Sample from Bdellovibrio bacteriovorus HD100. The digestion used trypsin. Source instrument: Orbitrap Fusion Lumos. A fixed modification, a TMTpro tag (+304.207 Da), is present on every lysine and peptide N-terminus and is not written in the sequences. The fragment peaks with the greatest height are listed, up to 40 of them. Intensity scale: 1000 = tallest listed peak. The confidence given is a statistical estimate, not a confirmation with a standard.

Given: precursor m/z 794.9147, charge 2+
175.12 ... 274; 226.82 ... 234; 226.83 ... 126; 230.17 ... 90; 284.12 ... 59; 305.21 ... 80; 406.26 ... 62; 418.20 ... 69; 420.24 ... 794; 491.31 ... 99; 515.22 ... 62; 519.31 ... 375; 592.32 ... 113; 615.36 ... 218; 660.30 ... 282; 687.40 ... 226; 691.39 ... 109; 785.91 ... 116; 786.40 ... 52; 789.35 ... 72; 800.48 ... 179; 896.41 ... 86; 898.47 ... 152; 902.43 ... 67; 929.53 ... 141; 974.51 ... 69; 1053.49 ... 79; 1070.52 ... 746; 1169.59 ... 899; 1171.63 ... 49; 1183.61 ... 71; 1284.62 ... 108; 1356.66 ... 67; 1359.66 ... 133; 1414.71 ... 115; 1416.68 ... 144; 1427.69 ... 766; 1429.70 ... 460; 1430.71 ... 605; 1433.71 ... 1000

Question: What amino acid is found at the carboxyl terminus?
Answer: That is arginine (R).

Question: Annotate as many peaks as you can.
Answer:
  175.12 y1
  418.20 y4
  660.30 y6
  789.35 y7
  902.43 y8
  1070.52 y10
  1169.59 y11
  420.24 b1
  519.31 b2
  687.40 b4
  800.48 b5
  929.53 b6
  1171.63 b8
  1414.71 b11
  515.22 y5-17
  1053.49 y10-17
  491.31 a2
  785.91 precursor-18^2
  786.40 precursor-17^2
  305.21 intact tag

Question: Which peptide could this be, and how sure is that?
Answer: {"DVPAIEQNAGDR": "confident"}
Likely co-fragmented peptide: TGEVPADVAAQAR (2+, m/z 794.93): b3 592.32, y6 615.36, b4 691.39, y9 898.47, b7 974.51, y12 1183.61